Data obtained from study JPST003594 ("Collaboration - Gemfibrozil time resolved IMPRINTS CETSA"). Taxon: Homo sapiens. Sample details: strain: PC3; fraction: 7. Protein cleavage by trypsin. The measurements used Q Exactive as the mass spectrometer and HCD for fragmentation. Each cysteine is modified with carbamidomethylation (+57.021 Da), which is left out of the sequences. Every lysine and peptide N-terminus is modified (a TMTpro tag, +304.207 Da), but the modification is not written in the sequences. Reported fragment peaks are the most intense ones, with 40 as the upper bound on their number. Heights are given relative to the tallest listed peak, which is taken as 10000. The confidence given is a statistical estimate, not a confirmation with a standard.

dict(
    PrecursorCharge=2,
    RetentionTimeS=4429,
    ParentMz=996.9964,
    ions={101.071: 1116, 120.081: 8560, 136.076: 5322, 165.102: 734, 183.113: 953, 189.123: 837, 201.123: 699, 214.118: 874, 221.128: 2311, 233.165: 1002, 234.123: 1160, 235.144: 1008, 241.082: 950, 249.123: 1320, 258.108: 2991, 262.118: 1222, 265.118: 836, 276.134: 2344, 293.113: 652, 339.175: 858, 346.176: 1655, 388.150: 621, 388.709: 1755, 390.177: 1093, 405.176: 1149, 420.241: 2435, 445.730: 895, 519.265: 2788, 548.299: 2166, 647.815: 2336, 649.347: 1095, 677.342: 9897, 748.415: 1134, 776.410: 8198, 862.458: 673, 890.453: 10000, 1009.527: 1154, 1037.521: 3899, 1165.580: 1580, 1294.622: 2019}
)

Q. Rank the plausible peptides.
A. DQEVNFQEYVTFLG
Posterior probability: 99%
Next best: none found

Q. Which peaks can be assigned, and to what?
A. 101.071: Imm-Q | 120.081: Imm-F | 136.076: Imm-Y | 183.113: int VT-H2O | 189.123: y2 | 201.123: int VT | 214.118: int VN | 221.128: int TF-CO | 234.123: int NF-CO | 249.123: int TF | 258.108: int QE | 262.118: int NF | 265.118: int EY-CO | 276.134: int FQ | 293.113: int EY | 390.177: int NFQ | 405.176: int FQE | 420.241: b1 | 548.299: b2 | 649.347: a3 | 677.342: b3 | 748.415: a4 | 776.410: b4 | 862.458: a5 | 890.453: b5 | 1009.527: a6 | 1037.521: b6 | 1165.580: b7 | 1294.622: b8

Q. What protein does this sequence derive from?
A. Protein S100-A6 (S100A6, P06703), residues 65 to 78.